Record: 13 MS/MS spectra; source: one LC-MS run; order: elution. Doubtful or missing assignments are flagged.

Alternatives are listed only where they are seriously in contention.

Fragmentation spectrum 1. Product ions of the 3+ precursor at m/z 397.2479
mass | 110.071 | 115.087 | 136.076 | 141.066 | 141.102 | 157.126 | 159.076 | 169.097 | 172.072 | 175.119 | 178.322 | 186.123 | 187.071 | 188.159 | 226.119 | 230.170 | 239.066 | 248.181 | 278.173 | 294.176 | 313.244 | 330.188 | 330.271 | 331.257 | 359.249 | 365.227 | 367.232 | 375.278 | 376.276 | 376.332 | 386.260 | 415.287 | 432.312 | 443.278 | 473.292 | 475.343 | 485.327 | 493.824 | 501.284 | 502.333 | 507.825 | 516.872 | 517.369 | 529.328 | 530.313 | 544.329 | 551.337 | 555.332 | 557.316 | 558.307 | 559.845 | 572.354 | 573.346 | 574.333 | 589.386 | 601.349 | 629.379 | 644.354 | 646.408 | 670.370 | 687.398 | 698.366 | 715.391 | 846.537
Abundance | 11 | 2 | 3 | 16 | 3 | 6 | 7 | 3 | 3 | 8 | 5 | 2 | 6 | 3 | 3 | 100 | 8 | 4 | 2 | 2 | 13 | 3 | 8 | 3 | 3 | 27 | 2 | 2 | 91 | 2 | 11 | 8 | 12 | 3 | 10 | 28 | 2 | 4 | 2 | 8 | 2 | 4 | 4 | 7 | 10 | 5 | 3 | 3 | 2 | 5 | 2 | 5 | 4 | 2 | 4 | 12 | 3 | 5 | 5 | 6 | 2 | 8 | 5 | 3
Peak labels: 376.276: y1; 475.343: y2; 443.278: b2; 530.313: b3; 644.354: b4; 715.391: b5; 359.249: y1-NH3; 365.227: y5-H2O++; 698.366: b5-NH3; 415.287: a2; 687.398: a5; 230.170: cleaved tag
Assignment: [+229.1629]-NVSNAVK[+229.1629] (prob. 90%)
Mass error: -1.1 ppm | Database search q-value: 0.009

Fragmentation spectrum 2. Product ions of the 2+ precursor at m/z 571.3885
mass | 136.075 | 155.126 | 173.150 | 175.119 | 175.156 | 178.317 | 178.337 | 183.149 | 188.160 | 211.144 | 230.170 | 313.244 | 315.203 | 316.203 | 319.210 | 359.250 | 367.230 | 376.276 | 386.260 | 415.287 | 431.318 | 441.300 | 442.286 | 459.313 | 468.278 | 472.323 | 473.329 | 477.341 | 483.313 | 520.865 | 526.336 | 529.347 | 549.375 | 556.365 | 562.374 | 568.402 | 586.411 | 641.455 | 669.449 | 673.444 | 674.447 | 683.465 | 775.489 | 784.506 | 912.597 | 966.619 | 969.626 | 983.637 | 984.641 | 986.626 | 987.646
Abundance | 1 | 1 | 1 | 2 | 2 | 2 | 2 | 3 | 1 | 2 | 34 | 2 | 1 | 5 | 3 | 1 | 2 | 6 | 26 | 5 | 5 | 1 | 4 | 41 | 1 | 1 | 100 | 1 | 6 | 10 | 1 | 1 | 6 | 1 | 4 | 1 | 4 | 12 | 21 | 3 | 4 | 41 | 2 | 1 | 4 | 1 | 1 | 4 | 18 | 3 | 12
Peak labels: none made
Assignment: no reliable match

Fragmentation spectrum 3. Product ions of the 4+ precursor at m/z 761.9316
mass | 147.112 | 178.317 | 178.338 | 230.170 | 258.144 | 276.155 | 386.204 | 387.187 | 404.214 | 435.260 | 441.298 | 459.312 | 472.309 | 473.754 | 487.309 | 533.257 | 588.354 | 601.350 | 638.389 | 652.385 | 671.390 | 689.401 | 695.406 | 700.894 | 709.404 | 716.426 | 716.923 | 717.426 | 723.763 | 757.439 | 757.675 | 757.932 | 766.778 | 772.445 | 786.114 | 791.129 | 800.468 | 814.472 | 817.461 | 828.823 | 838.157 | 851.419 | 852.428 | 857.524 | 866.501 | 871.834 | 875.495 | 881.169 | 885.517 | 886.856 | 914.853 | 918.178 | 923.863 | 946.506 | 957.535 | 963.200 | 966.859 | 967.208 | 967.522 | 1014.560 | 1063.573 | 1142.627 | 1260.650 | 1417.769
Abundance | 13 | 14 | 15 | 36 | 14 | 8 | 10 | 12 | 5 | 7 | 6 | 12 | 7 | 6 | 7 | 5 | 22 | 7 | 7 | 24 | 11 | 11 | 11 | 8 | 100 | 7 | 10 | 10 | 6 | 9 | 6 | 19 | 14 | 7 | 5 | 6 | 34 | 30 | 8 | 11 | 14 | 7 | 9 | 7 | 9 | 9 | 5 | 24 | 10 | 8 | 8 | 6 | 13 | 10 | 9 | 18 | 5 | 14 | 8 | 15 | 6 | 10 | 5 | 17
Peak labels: none made
Assignment: unassigned

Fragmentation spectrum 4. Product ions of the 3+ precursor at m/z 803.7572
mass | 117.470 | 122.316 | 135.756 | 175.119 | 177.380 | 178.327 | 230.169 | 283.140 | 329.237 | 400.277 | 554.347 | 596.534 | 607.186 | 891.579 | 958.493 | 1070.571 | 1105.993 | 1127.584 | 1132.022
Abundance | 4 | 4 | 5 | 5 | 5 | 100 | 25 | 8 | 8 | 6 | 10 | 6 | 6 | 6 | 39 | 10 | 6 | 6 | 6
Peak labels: 175.119: y1; 958.493: y10; 329.237: b1; 400.277: b2; 554.347: b4; 1070.571: b10; 283.140: internal PGQ; 230.169: cleaved tag
Assignment: [+229.1629]-VAPGPSSGSTPGQVPGSSALSSPR (prob. 90%)
Mass error: -0.0 ppm | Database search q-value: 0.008

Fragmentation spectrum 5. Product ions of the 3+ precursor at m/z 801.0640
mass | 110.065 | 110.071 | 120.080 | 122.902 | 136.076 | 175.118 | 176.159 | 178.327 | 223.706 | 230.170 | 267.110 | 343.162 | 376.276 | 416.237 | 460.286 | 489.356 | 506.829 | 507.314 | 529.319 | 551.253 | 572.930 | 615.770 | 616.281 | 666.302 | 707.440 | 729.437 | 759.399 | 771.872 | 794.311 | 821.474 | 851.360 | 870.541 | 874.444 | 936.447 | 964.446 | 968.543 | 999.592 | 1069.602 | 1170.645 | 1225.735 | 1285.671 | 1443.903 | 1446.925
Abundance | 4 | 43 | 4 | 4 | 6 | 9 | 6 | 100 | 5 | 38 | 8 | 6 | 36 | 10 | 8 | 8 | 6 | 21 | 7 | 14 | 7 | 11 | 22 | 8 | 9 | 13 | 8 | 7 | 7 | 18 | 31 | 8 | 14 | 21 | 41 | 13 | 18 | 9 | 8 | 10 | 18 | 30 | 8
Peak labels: none made
Assignment: unknown

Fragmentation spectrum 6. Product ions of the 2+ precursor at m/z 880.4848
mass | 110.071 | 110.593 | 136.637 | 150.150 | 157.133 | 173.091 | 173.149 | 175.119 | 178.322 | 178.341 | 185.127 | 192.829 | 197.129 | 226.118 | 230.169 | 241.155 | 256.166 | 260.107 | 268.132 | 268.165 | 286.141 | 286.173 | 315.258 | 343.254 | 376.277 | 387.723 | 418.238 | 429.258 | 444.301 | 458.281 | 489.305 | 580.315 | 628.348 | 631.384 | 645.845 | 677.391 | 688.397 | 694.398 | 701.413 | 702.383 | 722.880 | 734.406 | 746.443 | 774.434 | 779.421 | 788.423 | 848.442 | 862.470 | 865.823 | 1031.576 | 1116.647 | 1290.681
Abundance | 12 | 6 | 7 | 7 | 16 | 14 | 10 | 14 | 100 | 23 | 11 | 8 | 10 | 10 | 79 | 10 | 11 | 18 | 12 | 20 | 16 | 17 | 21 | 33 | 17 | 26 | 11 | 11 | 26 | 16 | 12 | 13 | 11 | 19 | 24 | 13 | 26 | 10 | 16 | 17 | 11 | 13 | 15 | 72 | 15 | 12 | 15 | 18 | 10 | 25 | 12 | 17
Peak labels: none made
Assignment: not identified

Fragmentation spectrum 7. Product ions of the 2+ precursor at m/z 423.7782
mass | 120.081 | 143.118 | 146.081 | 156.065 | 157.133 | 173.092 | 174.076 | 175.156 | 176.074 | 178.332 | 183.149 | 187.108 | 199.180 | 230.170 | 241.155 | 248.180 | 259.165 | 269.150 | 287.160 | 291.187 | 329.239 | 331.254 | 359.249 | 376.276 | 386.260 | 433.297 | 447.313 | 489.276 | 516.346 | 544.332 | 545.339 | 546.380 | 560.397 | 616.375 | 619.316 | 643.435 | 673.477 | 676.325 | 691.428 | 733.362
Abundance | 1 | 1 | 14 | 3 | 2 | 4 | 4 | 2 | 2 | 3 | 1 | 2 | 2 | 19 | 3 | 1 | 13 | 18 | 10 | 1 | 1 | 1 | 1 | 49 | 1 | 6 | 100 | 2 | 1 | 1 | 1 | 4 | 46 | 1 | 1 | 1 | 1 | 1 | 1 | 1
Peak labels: none made
Assignment: no peptide assigned

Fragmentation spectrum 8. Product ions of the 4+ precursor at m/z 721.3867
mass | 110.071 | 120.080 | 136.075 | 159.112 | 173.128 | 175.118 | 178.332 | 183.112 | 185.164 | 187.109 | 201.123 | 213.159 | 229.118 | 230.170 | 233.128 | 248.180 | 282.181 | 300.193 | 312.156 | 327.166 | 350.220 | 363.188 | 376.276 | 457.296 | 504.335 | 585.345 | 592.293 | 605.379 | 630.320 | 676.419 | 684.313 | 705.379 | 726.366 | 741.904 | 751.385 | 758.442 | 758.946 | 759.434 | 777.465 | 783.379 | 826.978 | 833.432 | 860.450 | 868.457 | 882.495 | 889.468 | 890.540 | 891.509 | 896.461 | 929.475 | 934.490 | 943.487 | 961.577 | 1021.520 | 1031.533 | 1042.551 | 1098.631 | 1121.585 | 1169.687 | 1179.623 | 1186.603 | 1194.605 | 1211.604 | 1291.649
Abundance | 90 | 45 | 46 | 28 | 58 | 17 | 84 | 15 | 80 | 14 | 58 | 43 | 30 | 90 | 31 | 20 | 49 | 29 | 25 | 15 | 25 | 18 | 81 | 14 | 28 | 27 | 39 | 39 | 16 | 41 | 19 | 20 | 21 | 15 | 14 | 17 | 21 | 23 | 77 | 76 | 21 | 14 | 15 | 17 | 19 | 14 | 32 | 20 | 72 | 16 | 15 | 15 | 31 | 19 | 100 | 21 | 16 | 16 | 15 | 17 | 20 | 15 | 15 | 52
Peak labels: none made
Assignment: unidentified

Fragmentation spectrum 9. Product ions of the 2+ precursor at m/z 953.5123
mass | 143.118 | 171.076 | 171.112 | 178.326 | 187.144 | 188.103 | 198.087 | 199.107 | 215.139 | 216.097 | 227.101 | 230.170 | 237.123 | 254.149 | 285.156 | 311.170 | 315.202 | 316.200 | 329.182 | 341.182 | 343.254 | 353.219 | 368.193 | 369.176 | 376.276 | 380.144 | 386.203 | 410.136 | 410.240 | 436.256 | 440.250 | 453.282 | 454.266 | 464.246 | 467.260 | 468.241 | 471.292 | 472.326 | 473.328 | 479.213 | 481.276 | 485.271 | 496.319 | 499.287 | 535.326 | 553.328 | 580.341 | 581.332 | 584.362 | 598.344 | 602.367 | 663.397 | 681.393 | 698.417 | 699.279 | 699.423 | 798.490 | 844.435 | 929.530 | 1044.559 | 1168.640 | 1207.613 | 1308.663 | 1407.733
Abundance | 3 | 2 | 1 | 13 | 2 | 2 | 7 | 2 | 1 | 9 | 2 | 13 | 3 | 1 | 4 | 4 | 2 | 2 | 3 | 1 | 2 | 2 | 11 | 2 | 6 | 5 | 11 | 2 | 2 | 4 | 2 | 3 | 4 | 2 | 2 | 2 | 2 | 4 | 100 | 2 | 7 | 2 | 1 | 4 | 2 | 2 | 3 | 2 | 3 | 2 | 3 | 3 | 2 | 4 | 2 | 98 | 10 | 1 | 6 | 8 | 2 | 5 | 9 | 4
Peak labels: none made
Assignment: no peptide assigned

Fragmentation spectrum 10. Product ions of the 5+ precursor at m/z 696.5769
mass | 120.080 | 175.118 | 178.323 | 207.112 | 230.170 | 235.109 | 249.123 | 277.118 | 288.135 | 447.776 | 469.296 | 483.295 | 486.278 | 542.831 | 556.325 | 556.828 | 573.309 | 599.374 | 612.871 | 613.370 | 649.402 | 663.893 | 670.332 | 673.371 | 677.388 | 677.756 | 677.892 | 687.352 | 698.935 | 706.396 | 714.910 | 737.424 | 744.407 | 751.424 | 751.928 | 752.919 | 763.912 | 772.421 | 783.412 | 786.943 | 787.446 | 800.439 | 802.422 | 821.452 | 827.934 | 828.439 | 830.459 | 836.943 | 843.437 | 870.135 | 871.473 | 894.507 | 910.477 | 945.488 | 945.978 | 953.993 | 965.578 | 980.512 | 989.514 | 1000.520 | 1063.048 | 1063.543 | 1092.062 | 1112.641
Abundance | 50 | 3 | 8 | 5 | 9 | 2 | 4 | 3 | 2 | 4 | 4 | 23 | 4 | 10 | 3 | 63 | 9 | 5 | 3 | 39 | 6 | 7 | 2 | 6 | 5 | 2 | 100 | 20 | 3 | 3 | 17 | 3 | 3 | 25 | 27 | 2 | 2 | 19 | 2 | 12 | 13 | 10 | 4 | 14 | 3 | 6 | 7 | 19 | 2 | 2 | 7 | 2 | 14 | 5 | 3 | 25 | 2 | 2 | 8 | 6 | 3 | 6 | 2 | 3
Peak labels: none made
Assignment: none found

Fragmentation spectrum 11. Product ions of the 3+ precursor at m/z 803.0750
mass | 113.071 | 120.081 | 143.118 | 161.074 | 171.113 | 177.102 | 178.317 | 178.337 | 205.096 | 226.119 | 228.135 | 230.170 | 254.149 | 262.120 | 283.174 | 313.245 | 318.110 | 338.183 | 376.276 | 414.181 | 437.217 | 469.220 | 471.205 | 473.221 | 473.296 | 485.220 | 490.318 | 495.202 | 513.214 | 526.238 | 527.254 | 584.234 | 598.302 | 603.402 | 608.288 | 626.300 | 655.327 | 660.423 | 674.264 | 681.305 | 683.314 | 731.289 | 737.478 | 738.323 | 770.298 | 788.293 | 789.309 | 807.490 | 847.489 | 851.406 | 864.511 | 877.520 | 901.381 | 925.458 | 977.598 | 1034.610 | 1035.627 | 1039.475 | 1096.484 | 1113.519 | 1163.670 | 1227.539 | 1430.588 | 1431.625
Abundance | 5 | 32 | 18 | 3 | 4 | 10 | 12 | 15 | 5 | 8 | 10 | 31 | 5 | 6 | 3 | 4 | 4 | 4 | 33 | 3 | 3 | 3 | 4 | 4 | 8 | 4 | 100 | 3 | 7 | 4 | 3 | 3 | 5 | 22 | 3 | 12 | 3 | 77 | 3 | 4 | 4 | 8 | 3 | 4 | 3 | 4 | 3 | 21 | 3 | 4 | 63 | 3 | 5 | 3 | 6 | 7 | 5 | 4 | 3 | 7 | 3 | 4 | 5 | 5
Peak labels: none made
Assignment: not identified

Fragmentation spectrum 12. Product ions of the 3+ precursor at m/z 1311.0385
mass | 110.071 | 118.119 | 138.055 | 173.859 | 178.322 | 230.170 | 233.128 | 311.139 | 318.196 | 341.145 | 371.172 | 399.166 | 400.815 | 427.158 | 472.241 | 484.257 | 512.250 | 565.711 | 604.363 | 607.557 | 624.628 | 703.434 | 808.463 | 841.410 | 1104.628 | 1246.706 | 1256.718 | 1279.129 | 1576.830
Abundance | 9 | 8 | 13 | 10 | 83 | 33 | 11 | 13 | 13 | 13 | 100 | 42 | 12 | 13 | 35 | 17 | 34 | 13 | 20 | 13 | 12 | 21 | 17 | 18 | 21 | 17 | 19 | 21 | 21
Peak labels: none made
Assignment: not identified

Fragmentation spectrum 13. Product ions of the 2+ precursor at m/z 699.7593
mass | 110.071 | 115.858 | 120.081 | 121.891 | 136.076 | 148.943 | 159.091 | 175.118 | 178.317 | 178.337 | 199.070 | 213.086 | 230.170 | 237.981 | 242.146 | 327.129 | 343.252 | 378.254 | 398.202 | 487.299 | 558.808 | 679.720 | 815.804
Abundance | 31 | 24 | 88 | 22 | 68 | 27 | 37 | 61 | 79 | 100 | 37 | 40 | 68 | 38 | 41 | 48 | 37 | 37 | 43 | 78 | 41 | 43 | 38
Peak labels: none made
Assignment: no peptide assigned

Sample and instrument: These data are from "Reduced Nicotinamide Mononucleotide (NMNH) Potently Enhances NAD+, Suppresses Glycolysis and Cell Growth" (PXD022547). The origin of the sample is Homo sapiens. The study tests whether reduced nicotinamide mononucleotide (NMNH) raises NAD+ and NADH more strongly than NMN and how it affects glycolysis, the TCA cycle and cell growth. Proteomics of human cultured cells treated with NMNH or control used TMT sixplex labelling, so each run holds a mix of conditions, apparently split into HPLC fractions. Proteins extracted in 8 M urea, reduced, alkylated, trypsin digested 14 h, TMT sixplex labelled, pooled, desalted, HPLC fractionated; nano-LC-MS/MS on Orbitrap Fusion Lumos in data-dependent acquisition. Sample details: material: cultured cells. The protein sample was treated with trypsin for digestion. Acquisition: HCD on Orbitrap Fusion Lumos.